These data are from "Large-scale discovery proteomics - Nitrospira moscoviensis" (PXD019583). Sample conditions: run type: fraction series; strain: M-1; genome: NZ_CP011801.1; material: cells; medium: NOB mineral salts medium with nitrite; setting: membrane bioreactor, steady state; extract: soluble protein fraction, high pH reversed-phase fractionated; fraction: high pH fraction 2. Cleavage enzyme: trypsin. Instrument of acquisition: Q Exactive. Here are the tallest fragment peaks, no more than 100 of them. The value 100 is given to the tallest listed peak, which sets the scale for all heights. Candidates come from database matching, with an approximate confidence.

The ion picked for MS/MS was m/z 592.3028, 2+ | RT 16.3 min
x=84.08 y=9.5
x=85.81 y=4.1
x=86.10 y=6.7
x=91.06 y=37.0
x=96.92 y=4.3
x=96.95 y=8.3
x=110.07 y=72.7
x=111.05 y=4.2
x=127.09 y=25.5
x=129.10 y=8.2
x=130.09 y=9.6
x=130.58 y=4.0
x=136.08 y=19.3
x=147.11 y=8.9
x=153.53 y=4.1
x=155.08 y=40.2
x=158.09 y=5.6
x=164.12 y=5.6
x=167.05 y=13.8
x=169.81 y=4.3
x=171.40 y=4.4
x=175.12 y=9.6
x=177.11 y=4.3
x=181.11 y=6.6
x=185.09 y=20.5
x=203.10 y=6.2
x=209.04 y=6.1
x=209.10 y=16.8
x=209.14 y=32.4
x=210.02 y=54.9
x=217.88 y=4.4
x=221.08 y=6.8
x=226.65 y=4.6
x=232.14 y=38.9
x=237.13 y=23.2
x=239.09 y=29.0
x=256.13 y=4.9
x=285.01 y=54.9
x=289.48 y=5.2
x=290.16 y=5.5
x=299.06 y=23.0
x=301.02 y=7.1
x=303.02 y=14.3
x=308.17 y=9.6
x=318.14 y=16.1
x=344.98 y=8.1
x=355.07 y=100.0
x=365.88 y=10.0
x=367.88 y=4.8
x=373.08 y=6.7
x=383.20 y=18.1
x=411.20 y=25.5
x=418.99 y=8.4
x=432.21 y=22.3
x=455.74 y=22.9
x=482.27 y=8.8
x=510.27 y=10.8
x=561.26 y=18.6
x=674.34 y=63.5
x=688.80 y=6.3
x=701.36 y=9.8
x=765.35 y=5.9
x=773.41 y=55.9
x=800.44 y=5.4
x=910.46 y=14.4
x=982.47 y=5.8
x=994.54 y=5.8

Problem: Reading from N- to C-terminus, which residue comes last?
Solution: It is arginine (R).

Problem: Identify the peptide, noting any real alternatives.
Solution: TTAHVLEAEGR - confident

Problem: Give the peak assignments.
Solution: 86.10 [Imm-L/I], 110.07 [Imm-H], 158.09 [y1-NH3], 175.12 [y1], 185.09 [b2-H2O], 203.10 [b2], 232.14 [y2], 256.13 [b3-H2O], 308.17 [int AHV], 383.20 [a4], 411.20 [b4], 432.21 [y4], 455.74 [y8^2], 482.27 [a5], 510.27 [b5], 561.26 [y5], 674.34 [y6], 773.41 [y7], 910.46 [y8]

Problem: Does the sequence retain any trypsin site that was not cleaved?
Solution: It has none.

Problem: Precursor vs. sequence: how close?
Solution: Calc. m/z 592.3069, error -7.0 ppm.